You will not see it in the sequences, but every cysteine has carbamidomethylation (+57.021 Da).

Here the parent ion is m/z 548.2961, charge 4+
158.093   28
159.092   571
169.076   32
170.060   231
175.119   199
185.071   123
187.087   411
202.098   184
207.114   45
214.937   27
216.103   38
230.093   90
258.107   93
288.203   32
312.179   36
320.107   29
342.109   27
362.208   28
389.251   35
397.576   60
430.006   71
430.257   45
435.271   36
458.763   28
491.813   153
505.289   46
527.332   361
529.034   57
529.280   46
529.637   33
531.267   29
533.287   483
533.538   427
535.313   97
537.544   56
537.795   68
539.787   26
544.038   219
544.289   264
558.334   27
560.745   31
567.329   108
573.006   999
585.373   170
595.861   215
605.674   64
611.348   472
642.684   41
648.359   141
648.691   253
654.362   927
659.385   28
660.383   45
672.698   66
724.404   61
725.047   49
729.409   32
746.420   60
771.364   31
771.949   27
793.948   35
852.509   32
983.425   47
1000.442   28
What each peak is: y1 (175.119) | y2 (288.203) | y3 (389.251) | y5 (585.373) | y7 2+ (435.271) | y8 2+ (491.813) | y9 2+ (527.332) | y10 2+ (595.861) | y10 3+ (397.576) | y11 2+ (660.383) | y13 3+ (535.313) | y14 3+ (573.006) | y14 4+ (430.006) | y15 3+ (611.348) | y15 4+ (458.763) | y16 3+ (654.362) | b1 (230.093) | b7 (1000.442) | y1-NH3 (158.093) | y7-NH3 (852.509) | y13-NH3 2+ (793.948) | b7-NH3 (983.425) | b8-NH3 2+ (560.745) | a1 (202.098) | p-NH3 4+ (544.038) | int QE (258.107) | immonium W (159.092) | y14 4+ M+1 (430.257) | p-NH3 4+ M+1 (544.289)
Candidate: [Carbamyl]-WEDIRQEHAIQRPVTLR
Match probability: 0.70

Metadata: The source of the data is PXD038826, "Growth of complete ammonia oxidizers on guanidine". The sample was obtained from Candidatus Nitrospira inopinata. Digestion: trypsin. Spectra were acquired by HCD fragmentation; the instrument was Q Exactive HF.